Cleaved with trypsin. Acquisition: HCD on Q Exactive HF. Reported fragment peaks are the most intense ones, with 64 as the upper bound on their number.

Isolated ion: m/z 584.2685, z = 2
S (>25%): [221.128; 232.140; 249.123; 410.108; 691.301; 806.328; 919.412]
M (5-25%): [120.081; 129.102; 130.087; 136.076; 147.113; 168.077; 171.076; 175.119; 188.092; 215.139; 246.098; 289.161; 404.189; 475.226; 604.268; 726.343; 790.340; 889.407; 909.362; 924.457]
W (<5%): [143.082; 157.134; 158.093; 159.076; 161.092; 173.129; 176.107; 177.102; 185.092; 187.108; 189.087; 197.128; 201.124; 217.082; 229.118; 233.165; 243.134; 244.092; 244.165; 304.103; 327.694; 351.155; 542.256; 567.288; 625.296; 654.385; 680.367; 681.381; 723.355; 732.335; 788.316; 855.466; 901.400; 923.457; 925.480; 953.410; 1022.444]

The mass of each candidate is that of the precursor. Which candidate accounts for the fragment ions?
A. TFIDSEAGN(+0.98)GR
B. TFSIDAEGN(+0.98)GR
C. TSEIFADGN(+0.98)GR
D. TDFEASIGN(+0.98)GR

The answer is A.

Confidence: 98%
Fragment annotation:
- immonium F, 120.081
- y1-NH3, 158.093
- y1, 175.119
- SE-CO internal, 189.087
- ID-CO internal, 201.124
- SE internal, 217.082
- a2, 221.128
- ID internal, 229.118
- y2, 232.140
- AGN(+0.98) internal, 244.092
- b2, 249.123
- y4, 404.189
- y5, 475.226
- y6, 604.268
- y7, 691.301
- y8-H2O, 788.316
- y8, 806.328
- y9-H2O, 901.400
- y9, 919.412